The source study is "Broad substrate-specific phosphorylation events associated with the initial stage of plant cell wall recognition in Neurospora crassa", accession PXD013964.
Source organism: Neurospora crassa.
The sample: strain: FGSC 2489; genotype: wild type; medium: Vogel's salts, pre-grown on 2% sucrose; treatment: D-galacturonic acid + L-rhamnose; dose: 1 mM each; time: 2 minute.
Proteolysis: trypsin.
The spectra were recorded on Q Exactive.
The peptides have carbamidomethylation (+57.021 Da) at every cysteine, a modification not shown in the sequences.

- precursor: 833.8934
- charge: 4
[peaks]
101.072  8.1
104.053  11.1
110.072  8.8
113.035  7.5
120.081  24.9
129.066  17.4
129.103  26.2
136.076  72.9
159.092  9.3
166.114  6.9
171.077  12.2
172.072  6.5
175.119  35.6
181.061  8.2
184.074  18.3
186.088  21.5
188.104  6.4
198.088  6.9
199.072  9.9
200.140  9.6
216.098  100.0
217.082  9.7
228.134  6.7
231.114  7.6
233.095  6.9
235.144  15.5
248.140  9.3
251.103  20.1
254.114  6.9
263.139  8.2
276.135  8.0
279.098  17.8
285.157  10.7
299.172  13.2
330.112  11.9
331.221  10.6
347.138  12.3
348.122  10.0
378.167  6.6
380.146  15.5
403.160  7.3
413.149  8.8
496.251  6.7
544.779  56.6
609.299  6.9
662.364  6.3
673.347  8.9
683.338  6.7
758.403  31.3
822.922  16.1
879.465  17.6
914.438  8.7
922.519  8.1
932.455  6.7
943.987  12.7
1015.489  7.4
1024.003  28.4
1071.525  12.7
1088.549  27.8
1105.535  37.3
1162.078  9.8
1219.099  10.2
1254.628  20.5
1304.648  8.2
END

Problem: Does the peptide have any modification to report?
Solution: The answer is no.

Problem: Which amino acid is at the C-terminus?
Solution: Arginine (R).

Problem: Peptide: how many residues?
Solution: 28 residues long.

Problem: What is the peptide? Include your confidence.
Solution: TNMTDYVANLYCELEGLKEPPAEYAERR, probability 0.99

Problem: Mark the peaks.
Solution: 175.119 is y(1), 331.221 is y(2), 166.114 is y(2)(2+), 496.251 is y(8)(2+), 1088.549 is y(9), 544.779 is y(9)(2+), 609.299 is y(10)(2+), 673.347 is y(11)(2+), 758.403 is y(13)(2+), 822.922 is y(14)(2+), 879.465 is y(15)(2+), 943.987 is y(16)(2+), 1024.003 is y(17)(2+), 1105.535 is y(18)(2+), 1162.078 is y(19)(2+), 1219.099 is y(20)(2+), 1254.628 is y(21)(2+), 216.098 is b(2), 347.138 is b(3), 1071.525 is y(9)-17, 1015.489 is y(17)-17(2+), 198.088 is b(2)-18, 199.072 is b(2)-17, 330.112 is b(3)-17, 188.104 is a(2), 186.088 is int AN, 200.140 is int NL-28, 217.082 is int TD, 228.134 is int NL, 233.095 is int MT, 235.144 is int YV-28, 251.103 is int DY-28, 263.139 is int YV, 279.098 is int DY, 285.157 is int VAN, 299.172 is int ANL, 348.122 is int MTD, 378.167 is int DYV, 380.146 is int TDY, 104.053 is immonium M, 136.076 is immonium Y

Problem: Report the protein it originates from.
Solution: Eukaryotic translation initiation factor 3 subunit E (int-6, Q7S519), residues 66 to 93.

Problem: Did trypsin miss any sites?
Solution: 2: after K18 and R27.

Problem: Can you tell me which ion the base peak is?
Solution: The peak at m/z 216.098 is the ion b(2), which here means the first 2 residues (TN), charge 1+.